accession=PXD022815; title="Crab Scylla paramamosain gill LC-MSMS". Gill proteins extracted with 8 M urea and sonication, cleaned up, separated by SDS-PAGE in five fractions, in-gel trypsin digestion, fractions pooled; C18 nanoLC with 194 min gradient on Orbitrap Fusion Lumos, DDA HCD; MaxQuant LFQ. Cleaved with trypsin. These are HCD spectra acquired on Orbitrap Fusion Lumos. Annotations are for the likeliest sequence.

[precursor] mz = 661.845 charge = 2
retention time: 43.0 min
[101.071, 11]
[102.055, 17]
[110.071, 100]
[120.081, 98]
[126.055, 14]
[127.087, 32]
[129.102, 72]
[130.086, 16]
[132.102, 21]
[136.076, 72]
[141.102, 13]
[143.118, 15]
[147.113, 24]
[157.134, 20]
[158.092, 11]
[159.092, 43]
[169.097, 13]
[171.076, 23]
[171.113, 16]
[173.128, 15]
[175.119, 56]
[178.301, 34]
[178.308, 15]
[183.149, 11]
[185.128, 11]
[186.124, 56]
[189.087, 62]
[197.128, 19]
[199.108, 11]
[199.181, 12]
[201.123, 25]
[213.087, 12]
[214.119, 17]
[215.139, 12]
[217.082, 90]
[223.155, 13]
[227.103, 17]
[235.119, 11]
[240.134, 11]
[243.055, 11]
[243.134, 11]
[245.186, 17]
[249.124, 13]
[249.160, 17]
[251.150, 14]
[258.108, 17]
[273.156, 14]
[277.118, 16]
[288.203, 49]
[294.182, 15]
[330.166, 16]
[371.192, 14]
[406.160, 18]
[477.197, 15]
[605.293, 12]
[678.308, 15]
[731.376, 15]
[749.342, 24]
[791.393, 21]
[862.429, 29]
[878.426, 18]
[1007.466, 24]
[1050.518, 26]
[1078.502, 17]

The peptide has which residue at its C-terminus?
That is leucine or isoleucine (L/I).

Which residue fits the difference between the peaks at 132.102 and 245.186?
Gap: 113.084 | Match: leucine or isoleucine (L/I) | Residue mass: 113.084

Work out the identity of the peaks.
immonium F (120.081); b2 (217.082); a2 (189.087); b9 (1007.466); y1 (132.102); internal FEE (406.160); b8 (878.426); immonium E (102.055); y2 (245.186); b10 (1078.502); b3 (330.166); b7-H2O (731.376); internal FEEA (477.197); internal SGK (273.156)

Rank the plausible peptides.
SELSGKFEEAIL (0.99)

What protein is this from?
Annexin (O3P69_015822, A0AAW0T7Q6), residues 312 to 323.